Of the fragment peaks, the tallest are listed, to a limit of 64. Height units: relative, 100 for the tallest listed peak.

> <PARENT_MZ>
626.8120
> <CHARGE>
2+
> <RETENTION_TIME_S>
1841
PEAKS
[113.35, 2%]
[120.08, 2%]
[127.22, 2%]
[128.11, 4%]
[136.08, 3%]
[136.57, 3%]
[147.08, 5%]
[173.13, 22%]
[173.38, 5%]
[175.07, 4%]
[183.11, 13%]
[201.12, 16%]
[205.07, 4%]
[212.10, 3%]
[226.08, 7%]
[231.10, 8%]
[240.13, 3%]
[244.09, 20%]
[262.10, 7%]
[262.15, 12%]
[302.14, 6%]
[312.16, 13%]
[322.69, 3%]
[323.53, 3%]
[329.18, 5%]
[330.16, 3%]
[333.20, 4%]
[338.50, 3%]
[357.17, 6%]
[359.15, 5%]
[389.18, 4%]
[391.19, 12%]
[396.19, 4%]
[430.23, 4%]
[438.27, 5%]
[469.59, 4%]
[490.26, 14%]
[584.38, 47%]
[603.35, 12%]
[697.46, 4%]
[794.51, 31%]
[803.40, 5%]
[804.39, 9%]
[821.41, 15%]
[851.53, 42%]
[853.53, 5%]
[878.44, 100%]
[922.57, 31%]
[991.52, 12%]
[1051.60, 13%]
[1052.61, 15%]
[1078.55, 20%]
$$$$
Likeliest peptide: SSSIGW(+31.99)LVESR
Estimated confidence: very likely, 90%
Monoisotopic mass: 1251.6095 Da | Share of listed intensity explained: 51% | Backbone bonds with an ion: 8 of 10 | Organism: Ferrimicrobium acidiphilum | Precursor neutral mass: 1251.609 Da
Assigned peaks: 878.44 is y7 | 173.13 is internal SI-CO | 244.09 is b3-H2O | 1078.55 is y9 | 201.12 is internal SI | 821.41 is y6 | 490.26 is y4 | 183.11 is internal SI-H2O | 603.35 is y5 | 262.15 is y2 | 391.19 is y3 | 991.52 is y8 | 804.39 is y6-NH3 | 262.10 is b3 | 357.17 is b4-H2O | 803.40 is y6-H2O | 147.08 is a2 | 389.18 is internal IGW(+31.99) | 175.07 is b2

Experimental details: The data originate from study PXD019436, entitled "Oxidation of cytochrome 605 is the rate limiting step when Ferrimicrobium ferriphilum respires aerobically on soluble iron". Derived from Ferrimicrobium acidiphilum DSM 19497. Sample conditions: strain: DSM 19497; material: cells. Peptides were generated by digestion with trypsin. Run on Orbitrap Fusion, fragmented with HCD.